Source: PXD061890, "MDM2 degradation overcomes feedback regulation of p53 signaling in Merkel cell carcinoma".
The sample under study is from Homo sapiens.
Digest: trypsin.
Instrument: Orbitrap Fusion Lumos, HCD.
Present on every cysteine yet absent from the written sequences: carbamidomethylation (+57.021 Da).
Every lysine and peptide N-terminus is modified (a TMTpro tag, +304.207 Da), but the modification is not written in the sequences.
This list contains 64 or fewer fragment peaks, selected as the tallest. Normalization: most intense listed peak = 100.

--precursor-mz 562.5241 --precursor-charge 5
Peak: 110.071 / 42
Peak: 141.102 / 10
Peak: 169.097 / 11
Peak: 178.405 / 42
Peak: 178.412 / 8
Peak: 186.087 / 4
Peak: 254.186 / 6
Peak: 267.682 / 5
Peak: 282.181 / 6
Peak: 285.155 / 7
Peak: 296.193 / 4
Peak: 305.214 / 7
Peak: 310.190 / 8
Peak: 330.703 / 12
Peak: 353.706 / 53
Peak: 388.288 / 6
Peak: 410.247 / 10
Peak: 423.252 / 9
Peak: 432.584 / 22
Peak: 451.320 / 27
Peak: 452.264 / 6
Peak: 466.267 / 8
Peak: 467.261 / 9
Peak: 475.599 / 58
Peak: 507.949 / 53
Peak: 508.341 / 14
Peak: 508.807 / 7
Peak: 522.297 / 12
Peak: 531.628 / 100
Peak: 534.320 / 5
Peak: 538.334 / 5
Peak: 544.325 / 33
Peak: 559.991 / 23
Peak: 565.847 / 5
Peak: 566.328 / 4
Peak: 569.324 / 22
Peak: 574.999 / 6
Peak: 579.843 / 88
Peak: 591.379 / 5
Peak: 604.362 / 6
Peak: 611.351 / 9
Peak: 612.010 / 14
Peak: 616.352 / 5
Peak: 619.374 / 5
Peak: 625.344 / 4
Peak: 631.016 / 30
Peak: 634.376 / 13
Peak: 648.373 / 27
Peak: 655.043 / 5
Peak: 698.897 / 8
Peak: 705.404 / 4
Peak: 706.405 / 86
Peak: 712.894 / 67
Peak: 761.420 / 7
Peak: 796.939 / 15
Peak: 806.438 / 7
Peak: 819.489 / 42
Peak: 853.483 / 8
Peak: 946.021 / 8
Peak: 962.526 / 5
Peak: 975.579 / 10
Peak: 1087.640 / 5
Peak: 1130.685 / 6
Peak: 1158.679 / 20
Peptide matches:
  RLEAELAAHEPAIQGVLDT(-18.01)GK	85%
Modified residues: dehydration on T19; Molecular formula: C112[13C]14H208N30[15N]4O37; Calculated mass: 2807.5791 Da; Precursor mass error: +1.8 ppm; Bonds covered: 16 of 20; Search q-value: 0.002
Assigned peaks: 110.071 [immonium H] | 141.102 [PA-CO internal] | 169.097 [PA internal] | 186.087 [QG internal] | 282.181 [PAI internal] | 285.155 [QGV internal] | 296.193 [y3^2] | 305.214 [intact tag] | 353.706 [y4^2] | 410.247 [y5^2] | 432.584 [b9^3] | 451.320 [y1] | 452.264 [b5^2] | 467.261 [PAIQG internal] | 475.599 [b10^3] | 507.949 [b11^3] | 508.341 [y2] | 508.807 [b6^2] | 531.628 [b12^3] | 544.325 [b7^2] | 566.328 [PAIQGV internal] | 569.324 [b13^3] | 579.843 [b8^2] | 591.379 [y3] | 612.010 [b14^3] | 631.016 [b15^3] | 648.373 [b9^2] | 706.405 [y4] | 712.894 [b10^2] | 761.420 [b11^2] | 796.939 [b12^2] | 819.489 [y5] | 853.483 [b13^2] | 946.021 [b15^2] | 975.579 [y7] | 1087.640 [b7] | 1130.685 [a8] | 1158.679 [b8]